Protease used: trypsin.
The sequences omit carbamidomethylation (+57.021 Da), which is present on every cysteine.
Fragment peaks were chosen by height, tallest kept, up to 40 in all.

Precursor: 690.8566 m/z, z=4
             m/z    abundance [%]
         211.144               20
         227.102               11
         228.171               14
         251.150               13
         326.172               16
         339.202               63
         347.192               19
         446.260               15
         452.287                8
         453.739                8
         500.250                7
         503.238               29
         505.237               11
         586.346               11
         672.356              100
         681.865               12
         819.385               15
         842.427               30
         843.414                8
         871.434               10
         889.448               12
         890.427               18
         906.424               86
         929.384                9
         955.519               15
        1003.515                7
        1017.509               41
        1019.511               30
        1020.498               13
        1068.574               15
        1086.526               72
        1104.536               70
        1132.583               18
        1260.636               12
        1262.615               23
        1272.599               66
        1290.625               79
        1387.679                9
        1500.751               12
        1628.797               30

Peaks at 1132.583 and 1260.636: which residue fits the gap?
The match is glutamine (Q): gap 128.053, residue mass 128.059.

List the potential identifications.
LHVHVTDSQSWPLQIISM(+15.99)PEVAEK, probability 99%

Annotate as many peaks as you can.
internal PL 211.144 | internal PE 227.102 | b2 251.150 | internal PEV 326.172 | internal PLQ 339.202 | y3 347.192 | y4 446.260 | internal PLQI 452.287 | b9-18^2 500.250 | b5 586.346 | y6 672.356 | y7 819.385 | y8-64 842.427 | b8-18 871.434 | b8 889.448 | y8 906.424 | b9 1017.509 | y9 1019.511 | b10-18 1086.526 | b10 1104.536 | y10 1132.583 | y11 1260.636 | b11-18 1272.599 | b11 1290.625 | b12 1387.679 | b13 1500.751 | b14 1628.797

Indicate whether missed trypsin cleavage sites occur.
No.

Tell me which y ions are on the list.
y3, y4, y6, y7, y8, y9, y10 and y11.

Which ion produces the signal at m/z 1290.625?
For m/z 1290.625, the assignment is b11: the first 11 residues (LHVHVTDSQSW), charge 1+.

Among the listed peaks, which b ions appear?
b2, b5, b8, b9, b10, b11, b12, b13 and b14.